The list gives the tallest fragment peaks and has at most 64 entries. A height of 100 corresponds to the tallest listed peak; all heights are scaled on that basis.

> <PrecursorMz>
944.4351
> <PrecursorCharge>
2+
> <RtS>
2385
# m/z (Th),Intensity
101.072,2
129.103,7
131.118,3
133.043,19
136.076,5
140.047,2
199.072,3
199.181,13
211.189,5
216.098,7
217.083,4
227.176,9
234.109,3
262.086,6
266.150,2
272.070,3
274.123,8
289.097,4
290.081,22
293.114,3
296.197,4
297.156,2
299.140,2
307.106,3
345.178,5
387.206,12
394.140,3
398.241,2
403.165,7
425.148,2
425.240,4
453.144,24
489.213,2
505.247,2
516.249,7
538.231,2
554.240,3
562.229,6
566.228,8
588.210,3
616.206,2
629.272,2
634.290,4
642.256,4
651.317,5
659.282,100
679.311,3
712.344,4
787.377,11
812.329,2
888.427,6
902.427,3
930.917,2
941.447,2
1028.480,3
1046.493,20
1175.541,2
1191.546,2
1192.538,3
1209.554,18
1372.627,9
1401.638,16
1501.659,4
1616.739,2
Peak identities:
  234.11 y2+ +QS
  394.14 y3+ +C[Carbamidomethyl]
  562.23 y5+ +PA
  659.28 y6+ +P
  787.38 y7+ +K
  888.43 y8+ +T
  1046.49 y10+ +TG
  1209.55 y11+ +Y
  1372.63 y12+ +Y
  1501.66 y13+ +E
  227.18 b2+ +LL
  387.21 b3+ +C[Carbamidomethyl]
  516.25 b4+ +E
  679.31 b5+ +Y
  712.34 b12++
  216.10 y2-H2O+
  217.08 y2-NH3+
  642.26 y6-NH3+
  1028.48 y10-H2O+
  1191.55 y11-H2O+
  1192.54 y11-NH3+
  199.18 a2+
  651.32 a5+
  262.09 int C[Carbamidomethyl]E-CO
  266.15 int PPA
  272.07 int C[Carbamidomethyl]E-H2O
  274.12 int LC[Carbamidomethyl]
  289.10 int C[Carbamidomethyl]Q
  290.08 int C[Carbamidomethyl]E
  293.11 int EY
  403.17 int LC[Carbamidomethyl]E
  453.14 int C[Carbamidomethyl]EY
  554.24 int PPAC[Carbamidomethyl]Q
  566.23 int LC[Carbamidomethyl]EY
  616.21 int C[Carbamidomethyl]EYY
  101.07 Q immonium
  133.04 C(cam) immonium
  136.08 Y immonium
Putative peptide: LLC[Carbamidomethyl]EYYTGTKPPAC[Carbamidomethyl]QS [secure]
Elemental formula: C82H126N20O27S2 | Error: +0.7 ppm | Bonds covered: 12 of 15 | Neutral mass: 1886.856 Da

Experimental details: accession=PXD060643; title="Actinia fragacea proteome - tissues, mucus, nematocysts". Source species: Actinia fragacea. The sample: extract: SDT buffer protein extract, trypsin digest. Digested with trypsin. How were the spectra acquired? On Q Exactive HF, using HCD.